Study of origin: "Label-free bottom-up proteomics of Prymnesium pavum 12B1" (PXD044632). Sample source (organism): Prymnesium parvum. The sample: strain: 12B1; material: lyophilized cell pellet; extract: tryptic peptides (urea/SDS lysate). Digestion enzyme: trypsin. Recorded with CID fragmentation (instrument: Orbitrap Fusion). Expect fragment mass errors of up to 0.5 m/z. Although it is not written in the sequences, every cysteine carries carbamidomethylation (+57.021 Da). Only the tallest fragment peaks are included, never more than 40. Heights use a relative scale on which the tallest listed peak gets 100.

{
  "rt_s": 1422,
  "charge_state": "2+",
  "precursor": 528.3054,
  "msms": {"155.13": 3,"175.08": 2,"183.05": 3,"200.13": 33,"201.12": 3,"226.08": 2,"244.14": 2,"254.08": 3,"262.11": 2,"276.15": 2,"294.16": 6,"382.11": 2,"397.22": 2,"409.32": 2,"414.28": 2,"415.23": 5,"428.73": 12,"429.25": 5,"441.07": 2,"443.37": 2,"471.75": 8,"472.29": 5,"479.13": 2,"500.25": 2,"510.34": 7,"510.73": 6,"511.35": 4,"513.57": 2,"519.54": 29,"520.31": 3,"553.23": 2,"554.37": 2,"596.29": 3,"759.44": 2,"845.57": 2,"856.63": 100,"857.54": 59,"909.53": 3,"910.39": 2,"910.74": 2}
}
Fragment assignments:
| m/z | ion |
|---|---|
| 183.05 | b2-NH3 |
| 200.13 | b2 |
| 244.14 | y2-H2O |
| 262.11 | y2 |
| 428.73 | y8^2 |
| 519.54 | p-H2O^2 |
| 596.29 | b6 |
| 759.44 | y7 |
| 856.63 | y8 |
| 857.54 | y8 iso1 |
| 909.53 | b9 |
| 910.39 | b9 iso1 |
Top candidate: AKPGEIVVDK (99%)
Elemental formula: C47H82N12O15
Theoretical neutral mass: 1054.6023 Da
Explained intensity: 74%
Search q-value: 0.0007
Organism: Prymnesium parvum
Residues whose order the peaks leave open: A1-K2, G4-I6